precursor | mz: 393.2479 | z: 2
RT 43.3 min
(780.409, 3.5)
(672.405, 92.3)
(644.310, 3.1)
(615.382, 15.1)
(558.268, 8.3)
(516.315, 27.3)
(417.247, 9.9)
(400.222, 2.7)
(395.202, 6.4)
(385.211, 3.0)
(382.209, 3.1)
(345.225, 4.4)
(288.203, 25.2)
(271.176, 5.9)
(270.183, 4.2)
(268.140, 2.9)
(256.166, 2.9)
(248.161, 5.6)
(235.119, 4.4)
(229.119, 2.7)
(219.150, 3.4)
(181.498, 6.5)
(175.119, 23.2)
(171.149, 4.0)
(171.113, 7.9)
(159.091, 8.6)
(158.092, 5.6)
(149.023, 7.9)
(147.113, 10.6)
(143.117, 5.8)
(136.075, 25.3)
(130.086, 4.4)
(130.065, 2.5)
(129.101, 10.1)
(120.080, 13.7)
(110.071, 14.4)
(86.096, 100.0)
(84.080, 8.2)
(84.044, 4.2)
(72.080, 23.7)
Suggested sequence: IGVVELR
Estimated confidence: almost certain
Modified residues: none
Molecular formula: C35H64N10O10
Calculated monoisotopic mass: 784.4807 Da
Explained intensity: 69%
Backbone bonds with an ion: 6 of 6
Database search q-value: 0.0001
Order not shown by the fragments: none
Annotated peaks: imm(V) 72.080, imm(E-H2O) 84.044, imm(L/I) 86.096, a2 143.117, y1-NH3 158.092, b2 171.113, y1 175.119, internal VE 229.119, internal GVV 256.166, b3 270.183, y2-NH3 271.176, y2 288.203, internal GVVE 385.211, y3-NH3 400.222, y3 417.247, y4 516.315, y5 615.382, y6 672.405

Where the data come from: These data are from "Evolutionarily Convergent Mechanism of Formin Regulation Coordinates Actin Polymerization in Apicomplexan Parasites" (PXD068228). The origin of the sample is Toxoplasma gondii ME49. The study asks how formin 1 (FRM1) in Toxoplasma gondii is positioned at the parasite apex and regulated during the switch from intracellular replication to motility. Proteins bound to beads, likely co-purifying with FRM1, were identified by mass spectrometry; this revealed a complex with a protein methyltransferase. Conditions of this sample: strain: ME49; extract: in-gel tryptic digest. Peptides were produced with trypsin as the protease. Recorded on Orbitrap Eclipse.